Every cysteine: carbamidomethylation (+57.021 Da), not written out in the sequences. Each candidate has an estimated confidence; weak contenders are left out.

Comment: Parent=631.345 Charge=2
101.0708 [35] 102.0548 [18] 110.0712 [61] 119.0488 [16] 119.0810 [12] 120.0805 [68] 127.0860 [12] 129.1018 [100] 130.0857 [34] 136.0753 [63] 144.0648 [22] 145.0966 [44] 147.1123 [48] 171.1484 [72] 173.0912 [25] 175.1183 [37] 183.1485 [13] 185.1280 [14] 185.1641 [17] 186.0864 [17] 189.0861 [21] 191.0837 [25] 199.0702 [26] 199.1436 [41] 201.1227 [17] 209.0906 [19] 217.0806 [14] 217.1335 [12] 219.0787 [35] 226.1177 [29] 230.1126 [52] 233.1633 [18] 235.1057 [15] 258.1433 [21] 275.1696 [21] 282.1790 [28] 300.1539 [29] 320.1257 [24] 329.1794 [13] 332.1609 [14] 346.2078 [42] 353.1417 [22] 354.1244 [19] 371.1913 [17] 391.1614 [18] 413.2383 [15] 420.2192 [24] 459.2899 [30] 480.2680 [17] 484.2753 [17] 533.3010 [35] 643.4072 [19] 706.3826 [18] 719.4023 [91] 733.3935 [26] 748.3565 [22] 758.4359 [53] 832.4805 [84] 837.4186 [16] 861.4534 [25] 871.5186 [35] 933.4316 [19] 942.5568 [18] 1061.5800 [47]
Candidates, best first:
1. TAM(+15.99)AIDAIIAQK, probability 99%
Explained intensity: 34%
Cleavages seen: 9 of 11
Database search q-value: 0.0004
Observed mass: 1260.675 Da
Explained peaks: y1 = 147.1123, y2 = 275.1696, y3 = 346.2078, y4 = 459.2899, y6 = 643.4072, y7 = 758.4359, y8 = 871.5186, y9 = 942.5568, b2 = 173.0912, b3 = 320.1257, b4 = 391.1614, y1-H2O = 129.1018, y1-NH3 = 130.0857, y2-NH3 = 258.1433, y3-NH3 = 329.1794, a2 = 145.0966, int. AID = 300.1539, int. M(+15.99)AI = 332.1609, int. AIDA = 371.1913, int. IDAI = 413.2383, immonium Q = 101.0708

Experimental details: The proteins underwent trypsin digestion. These spectra were measured on Q Exactive. Where isotope peaks gave a fragment's charge, it was converted to its singly charged m/z.